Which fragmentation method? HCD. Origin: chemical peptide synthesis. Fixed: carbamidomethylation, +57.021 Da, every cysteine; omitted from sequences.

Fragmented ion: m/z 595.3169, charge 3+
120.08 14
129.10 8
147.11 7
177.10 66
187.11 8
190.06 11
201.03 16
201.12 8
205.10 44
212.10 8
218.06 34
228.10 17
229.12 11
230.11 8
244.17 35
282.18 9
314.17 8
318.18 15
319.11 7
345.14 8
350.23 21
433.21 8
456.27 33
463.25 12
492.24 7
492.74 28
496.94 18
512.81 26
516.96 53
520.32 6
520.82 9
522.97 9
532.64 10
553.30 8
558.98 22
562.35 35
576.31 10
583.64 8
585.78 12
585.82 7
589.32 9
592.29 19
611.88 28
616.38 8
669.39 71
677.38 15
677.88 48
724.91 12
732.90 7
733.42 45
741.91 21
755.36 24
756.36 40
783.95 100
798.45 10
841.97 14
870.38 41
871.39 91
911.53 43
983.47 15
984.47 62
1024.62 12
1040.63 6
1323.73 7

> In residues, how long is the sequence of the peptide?
16 residues.

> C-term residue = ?
It is lysine (K).

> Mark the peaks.
147.11 (y1 +K), 244.17 (y2 +P), 350.23 (y6^2), 911.53 (y8 +PD), 456.27 (y8^2), 1024.62 (y9 +L), 512.81 (y9^2), 562.35 (y10^2 +V), 611.88 (y11^2 +V), 669.39 (y12^2 +D), 733.42 (y13^2 +Q), 783.95 (y14^2 +T), 522.97 (y14^3), 576.31 (y15^3 +C), 218.06 (b2 +GC), 319.11 (b3 +T), 129.10 (y1-H2O), 724.91 (y13-NH3^2), 190.06 (a2), 589.32 (precursor-H2O^3), 314.17 (int. DVV), 345.14 (int. TQD)

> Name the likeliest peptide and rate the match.
1. GCTQDVVLPDSRVIPK: high